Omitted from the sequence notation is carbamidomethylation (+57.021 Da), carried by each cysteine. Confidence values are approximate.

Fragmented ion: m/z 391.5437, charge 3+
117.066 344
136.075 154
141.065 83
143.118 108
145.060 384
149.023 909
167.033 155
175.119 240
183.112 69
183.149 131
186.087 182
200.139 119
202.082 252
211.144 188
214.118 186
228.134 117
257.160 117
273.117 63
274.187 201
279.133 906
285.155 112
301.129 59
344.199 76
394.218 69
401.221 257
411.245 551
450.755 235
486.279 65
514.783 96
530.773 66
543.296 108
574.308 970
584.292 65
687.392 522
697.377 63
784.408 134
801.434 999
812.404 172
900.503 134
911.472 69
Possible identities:
- SGGAVNLYHVR: 99%
PTMs: none
Molecular formula: C51H81N17O15
Calculated mass: 1171.6098 Da
Error: -0.5 ppm
Backbone bonds with an ion: 10 of 10
From protein: Proteasome subunit beta type-5 (PSMB5, P28074)
Protein positions: 229-239
Neutral mass: 1171.609 Da
Peak labels:
117.066 344 a2
136.075 154 immonium Y
141.065 83 ?
143.118 108 ?
145.060 384 b2
149.023 909 ?
167.033 155 ?
175.119 240 y1
183.112 69 ?
183.149 131 ?
186.087 182 int GGA
200.139 119 int NL-CO
202.082 252 b3
211.144 188 ?
214.118 186 int VN
228.134 117 int NL
257.160 117 y2-NH3
273.117 63 b4
274.187 201 y2
279.133 906 ?
285.155 112 int AVN
301.129 59 int YH
344.199 76 y5^2
394.218 69 y3-NH3
401.221 257 y6^2
411.245 551 y3
450.755 235 y7^2
486.279 65 ?
514.783 96 y9^2
530.773 66 ?
543.296 108 y10^2
574.308 970 y4
584.292 65 ?
687.392 522 y5
697.377 63 ?
784.408 134 y6-NH3
801.434 999 y6
812.404 172 ?
900.503 134 y7
911.472 69 ?

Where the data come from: The sample under study is from Homo sapiens. Fragmented by HCD.